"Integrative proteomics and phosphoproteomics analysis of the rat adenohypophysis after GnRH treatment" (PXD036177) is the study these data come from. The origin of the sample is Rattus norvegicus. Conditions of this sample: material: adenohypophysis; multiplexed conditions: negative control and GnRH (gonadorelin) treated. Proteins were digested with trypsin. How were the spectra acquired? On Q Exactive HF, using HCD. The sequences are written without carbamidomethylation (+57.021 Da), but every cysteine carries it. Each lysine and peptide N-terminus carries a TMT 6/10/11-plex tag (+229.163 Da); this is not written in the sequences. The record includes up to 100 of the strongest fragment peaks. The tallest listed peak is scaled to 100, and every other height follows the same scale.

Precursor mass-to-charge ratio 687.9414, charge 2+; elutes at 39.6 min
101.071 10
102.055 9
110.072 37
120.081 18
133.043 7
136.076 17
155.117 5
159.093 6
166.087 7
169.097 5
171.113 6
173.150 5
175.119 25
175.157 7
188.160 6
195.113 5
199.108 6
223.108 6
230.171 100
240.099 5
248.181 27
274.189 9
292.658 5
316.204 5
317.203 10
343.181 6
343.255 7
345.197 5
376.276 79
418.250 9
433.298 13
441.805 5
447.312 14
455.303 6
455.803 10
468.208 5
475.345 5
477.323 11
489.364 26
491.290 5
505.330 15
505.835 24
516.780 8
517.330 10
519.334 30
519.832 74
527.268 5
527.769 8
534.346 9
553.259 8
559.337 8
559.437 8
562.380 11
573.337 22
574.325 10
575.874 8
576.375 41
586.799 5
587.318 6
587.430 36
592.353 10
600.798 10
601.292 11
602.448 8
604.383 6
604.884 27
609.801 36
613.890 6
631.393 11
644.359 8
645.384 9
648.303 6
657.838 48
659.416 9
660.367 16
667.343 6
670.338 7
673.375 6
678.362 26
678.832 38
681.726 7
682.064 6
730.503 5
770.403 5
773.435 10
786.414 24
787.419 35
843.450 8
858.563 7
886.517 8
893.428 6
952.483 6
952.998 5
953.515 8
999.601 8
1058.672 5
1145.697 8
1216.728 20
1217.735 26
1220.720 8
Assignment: STVQQLLK
Posterior probability: 90%
Modified residues: only the fixed ones
Elemental formula: C56[13C]8H113N13[15N]2O17
Calculated mass: 1373.8648 Da
Error: +2.5 ppm
Share of listed intensity explained: 21%
Measured neutral mass: 1373.868 Da
Order taken from the database: none
Interpreted peaks: 376.28 (y1); 489.36 (y2); 602.45 (y3); 730.50 (y4); 858.56 (y5); 1058.67 (y7); 317.20 (b1); 418.25 (b2); 645.38 (b4); 773.44 (b5); 886.52 (b6); 999.60 (b7); 101.07 (immonium Q); 230.17 (cleaved tag)